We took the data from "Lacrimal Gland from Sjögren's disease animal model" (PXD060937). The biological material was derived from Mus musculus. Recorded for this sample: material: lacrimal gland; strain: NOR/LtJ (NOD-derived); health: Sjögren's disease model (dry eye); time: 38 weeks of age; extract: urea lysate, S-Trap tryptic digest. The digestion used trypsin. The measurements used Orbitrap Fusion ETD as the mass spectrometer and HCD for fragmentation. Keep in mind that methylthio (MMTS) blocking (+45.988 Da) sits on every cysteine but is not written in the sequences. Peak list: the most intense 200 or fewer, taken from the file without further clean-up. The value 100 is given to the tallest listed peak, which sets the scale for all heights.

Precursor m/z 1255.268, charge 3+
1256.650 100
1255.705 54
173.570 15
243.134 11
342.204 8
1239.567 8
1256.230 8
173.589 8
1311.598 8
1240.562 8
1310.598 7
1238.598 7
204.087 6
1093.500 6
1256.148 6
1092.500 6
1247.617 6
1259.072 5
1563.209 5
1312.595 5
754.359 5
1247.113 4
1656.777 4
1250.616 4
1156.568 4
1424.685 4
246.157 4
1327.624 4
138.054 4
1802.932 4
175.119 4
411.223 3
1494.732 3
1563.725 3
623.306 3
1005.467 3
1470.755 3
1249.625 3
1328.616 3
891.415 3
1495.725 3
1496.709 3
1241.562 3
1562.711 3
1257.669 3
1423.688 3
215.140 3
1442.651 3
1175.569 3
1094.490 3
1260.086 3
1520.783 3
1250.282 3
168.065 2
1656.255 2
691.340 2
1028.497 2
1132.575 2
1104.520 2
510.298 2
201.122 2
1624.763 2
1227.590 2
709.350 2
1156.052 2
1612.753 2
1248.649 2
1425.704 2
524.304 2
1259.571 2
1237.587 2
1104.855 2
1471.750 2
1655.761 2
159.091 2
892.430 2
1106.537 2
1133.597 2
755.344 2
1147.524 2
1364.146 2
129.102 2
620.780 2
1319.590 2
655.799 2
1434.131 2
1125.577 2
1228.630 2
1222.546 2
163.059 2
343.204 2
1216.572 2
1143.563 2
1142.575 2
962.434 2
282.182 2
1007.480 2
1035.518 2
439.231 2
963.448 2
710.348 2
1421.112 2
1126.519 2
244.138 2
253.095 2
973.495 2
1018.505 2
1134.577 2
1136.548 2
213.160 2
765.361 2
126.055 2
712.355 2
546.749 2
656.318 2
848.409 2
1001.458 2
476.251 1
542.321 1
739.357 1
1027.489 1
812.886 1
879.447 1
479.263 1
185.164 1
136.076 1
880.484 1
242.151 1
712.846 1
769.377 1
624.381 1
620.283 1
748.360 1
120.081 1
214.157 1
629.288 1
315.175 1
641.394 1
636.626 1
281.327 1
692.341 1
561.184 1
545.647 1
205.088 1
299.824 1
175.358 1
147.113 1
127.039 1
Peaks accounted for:
ion	m/z
y1 +R	175.119
y2 +A	246.157
y4 +TE	476.251
y5 +F	623.306
y6 +M	754.359
y7 +H	891.415
y8 +N	1005.467
y9 +S	1092.500
y9++	546.749
y10 +F	1239.567
y10++	620.283
y11 +A	1310.598
y11++	655.799
y12 +L	1423.688
y12++	712.355
y13 +A	1494.732
b2 +LE	243.134
b3 +V	342.204
b5 +IS	542.321
b6 +V	641.394
b11	1248.649
b19++	1035.518
b23++	1227.590
y10-NH3	1222.546
y13-NH3++	739.357
b5-H2O	524.304
b21-H2O++	1126.519
b25-H2O++	1327.624
b28-H2O++	1496.709
b29-NH3++	1562.711
a2	215.140
imm. F	120.081
imm. Y	136.076
b2 isotope	244.138
b3 isotope	343.204
y10++ isotope	620.780
y9 isotope	1093.500
y10 isotope	1240.562
y10 2nd isotope	1241.562
y11 isotope	1311.598
y11 2nd isotope	1312.595
y12 isotope	1424.685
y13 isotope	1495.725
b29-NH3++ isotope	1563.209
Likeliest peptide: LEVISVLQNDHPMGGNTYTAEALAFSNHMFTEAR
Est. probability: 99%
Next best: nothing close
Formula: C164H251N45O53S2; Calculated monoisotopic mass: 3762.7770 Da; Share of listed intensity explained: 27%; Backbone bonds with an ion: 18 of 33